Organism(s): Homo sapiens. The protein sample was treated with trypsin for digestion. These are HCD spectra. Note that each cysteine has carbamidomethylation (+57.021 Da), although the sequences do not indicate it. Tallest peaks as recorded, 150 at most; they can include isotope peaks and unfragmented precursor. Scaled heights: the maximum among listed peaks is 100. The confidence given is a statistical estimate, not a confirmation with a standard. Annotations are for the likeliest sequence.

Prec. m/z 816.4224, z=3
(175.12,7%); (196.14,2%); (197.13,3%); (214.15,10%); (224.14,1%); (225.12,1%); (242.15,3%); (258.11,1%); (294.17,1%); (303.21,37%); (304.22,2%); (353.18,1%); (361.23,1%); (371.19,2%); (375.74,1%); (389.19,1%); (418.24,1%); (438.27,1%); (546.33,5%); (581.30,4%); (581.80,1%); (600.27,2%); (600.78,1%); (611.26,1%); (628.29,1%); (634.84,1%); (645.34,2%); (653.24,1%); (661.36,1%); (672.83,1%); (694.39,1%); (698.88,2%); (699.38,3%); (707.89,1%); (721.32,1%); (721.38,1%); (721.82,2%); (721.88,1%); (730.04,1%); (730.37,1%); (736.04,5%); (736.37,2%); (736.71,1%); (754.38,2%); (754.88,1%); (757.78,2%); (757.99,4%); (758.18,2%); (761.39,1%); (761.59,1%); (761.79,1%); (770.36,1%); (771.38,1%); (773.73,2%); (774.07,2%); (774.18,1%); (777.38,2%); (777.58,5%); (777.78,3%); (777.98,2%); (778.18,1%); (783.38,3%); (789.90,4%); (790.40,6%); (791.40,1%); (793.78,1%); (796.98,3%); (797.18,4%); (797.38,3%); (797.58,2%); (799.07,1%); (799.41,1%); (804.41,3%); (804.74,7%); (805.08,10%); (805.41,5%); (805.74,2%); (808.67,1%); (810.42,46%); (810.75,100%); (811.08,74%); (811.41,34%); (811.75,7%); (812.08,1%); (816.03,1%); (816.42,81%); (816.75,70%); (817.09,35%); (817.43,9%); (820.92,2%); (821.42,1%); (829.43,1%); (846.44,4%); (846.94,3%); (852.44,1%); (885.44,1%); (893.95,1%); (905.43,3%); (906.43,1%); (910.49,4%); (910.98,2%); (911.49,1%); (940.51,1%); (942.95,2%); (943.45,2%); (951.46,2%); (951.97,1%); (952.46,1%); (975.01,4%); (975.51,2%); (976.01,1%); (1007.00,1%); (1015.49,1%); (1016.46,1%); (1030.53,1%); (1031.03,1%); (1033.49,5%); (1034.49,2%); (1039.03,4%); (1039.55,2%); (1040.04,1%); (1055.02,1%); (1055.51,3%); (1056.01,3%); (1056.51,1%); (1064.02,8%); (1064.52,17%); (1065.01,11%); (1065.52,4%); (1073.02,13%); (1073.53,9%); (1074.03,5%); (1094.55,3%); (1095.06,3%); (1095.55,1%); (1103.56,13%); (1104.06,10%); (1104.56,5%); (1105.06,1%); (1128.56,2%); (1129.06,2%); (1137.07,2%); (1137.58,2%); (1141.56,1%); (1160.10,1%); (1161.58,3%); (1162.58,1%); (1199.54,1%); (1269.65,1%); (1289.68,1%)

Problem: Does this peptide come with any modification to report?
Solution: None.

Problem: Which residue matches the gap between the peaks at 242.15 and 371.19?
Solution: The step is 129.04; glutamate (E) has residue mass 129.04 and matches it.

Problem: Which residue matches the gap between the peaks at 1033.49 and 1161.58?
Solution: Observed difference: 128.09. Matching residue: lysine (K). Residue mass: 128.09.

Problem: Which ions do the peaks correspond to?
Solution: y1 +R = 175.12 | y2 +K = 303.21 | y3 +D = 418.24 | y4 +K = 546.33 | y5 +D = 661.36 | y6 +E = 790.40 | y7 +D = 905.43 | y8 +Q = 1033.49 | y9 +K = 1161.58 | y9^2 = 581.30 | y10 +K = 1289.68 | y10^2 = 645.34 | y12^2 +SM = 754.38 | y13^2 +A = 789.90 | y14^2 +L = 846.44 | y15^2 +K = 910.49 | y16^2 +E = 975.01 | y17^2 +Q = 1039.03 | y18^2 +E = 1103.56 | y18^3 = 736.04 | y19^2 +I = 1160.10 | y19^3 = 773.73 | b2 +QI = 242.15 | b3 +E = 371.19 | b5 +QE = 628.29 | b8 +KLA = 940.51 | b12^2 = 707.89 | b14^2 +QD = 829.43 | b15^2 +E = 893.95 | b16^2 +D = 951.46 | b18^2 +KD = 1073.02 | b19^2 +K = 1137.07 | y8-NH3 = 1016.46 | y17-NH3^2 = 1030.53 | y18-H2O^2 = 1094.55 | b2-H2O = 224.14 | b2-NH3 = 225.12 | b3-H2O = 353.18 | b5-NH3 = 611.26 | b7-NH3 = 852.44 | b10-NH3 = 1141.56 | b11-NH3 = 1269.65 | b11-H2O^2 = 634.84 | b12-H2O^2 = 698.88 | b12-NH3^2 = 699.38 | b14-NH3^2 = 820.92 | b15-NH3^2 = 885.44 | b16-NH3^2 = 942.95 | b17-NH3^2 = 1007.00 | b18-H2O^2 = 1064.02 | b18-NH3^2 = 1064.52 | b19-NH3^2 = 1128.56 | a2 = 214.15 | precursor-H2O^3 = 810.42 | precursor-NH3^3 = 810.75 | precursor^3 = 816.42 | internal EQ = 258.11 | y2 isotope = 304.22 | y9^2 isotope = 581.80 | y18^3 isotope = 736.37 | y18^3 2nd isotope = 736.71 | y12^2 isotope = 754.88 | y19^3 isotope = 774.07 | y6 isotope = 791.40 | precursor-NH3^3 isotope = 811.08 | precursor-NH3^3 2nd isotope = 811.41 | precursor-NH3^3 3rd isotope = 811.75 | precursor^3 isotope = 816.75 | precursor^3 2nd isotope = 817.09 | precursor^3 3rd isotope = 817.43 | b14-NH3^2 isotope = 821.42 | y14^2 isotope = 846.94 | y7 isotope = 906.43 | y15^2 isotope = 910.98 | y15^2 2nd isotope = 911.49 | b16-NH3^2 isotope = 943.45 | b16^2 isotope = 951.97 | y16^2 isotope = 975.51 | y16^2 2nd isotope = 976.01 | y17-NH3^2 isotope = 1031.03 | y8 isotope = 1034.49 | b18-NH3^2 isotope = 1065.01 | b18-NH3^2 2nd isotope = 1065.52 | b18^2 isotope = 1073.53 | b18^2 2nd isotope = 1074.03 | y18-H2O^2 isotope = 1095.06 | y18-H2O^2 2nd isotope = 1095.55 | y18^2 isotope = 1104.06 | y18^2 2nd isotope = 1104.56 | y18^2 3rd isotope = 1105.06 | b19-NH3^2 isotope = 1129.06 | b19^2 isotope = 1137.58 | y9 isotope = 1162.58

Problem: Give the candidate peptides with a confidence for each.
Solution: QIEQEKLASMKKQDEDKDKR (confidence 0.99)